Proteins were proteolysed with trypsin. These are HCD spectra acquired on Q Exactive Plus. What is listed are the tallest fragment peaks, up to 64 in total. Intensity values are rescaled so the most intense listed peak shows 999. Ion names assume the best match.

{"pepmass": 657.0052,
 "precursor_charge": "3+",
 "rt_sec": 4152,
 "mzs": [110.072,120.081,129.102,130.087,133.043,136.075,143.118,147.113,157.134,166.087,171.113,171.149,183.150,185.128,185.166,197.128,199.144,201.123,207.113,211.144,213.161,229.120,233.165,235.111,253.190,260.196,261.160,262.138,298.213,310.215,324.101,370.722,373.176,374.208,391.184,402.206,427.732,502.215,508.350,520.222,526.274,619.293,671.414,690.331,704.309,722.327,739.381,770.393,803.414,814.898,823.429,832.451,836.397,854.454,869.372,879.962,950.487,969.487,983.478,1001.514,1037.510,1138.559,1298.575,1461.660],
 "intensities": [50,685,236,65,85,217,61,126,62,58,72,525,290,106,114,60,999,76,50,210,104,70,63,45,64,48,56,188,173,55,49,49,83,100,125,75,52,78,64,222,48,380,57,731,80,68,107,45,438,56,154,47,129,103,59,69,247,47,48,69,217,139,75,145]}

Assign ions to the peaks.
- imm F, 120.081
- y1-H2O, 129.102
- y1-NH3, 130.087
- imm C(cam), 133.043
- imm Y, 136.075
- internal AV-CO, 143.118
- y1, 147.113
- internal LA-CO, 157.134
- internal AV, 171.113
- a2, 171.149
- internal PI-CO, 183.150
- internal LA, 185.128
- internal VP, 197.128
- b2, 199.144
- internal VE-CO, 201.123
- internal PI, 211.144
- internal VE, 229.120
- internal FL-CO, 233.165
- internal FL, 261.160
- y2, 262.138
- b3, 298.213
- internal VPI, 310.215
- internal YC(cam), 324.101
- y3-H2O, 373.176
- internal PIY, 374.208
- y3, 391.184
- y7^2, 402.206
- y4-H2O, 502.215
- b5, 508.350
- y4, 520.222
- y5, 619.293
- b6, 671.414
- y6, 690.331
- y12-H2O^2, 722.327
- y7, 803.414
- y14^2, 836.397
- y8, 950.487
- b9-H2O, 1001.514
- y9, 1037.510
- y10, 1138.559
- y11, 1298.575
- y12, 1461.660

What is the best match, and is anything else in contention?
#1 VVVPIYC(cam)TSFLAVEEDK (99%)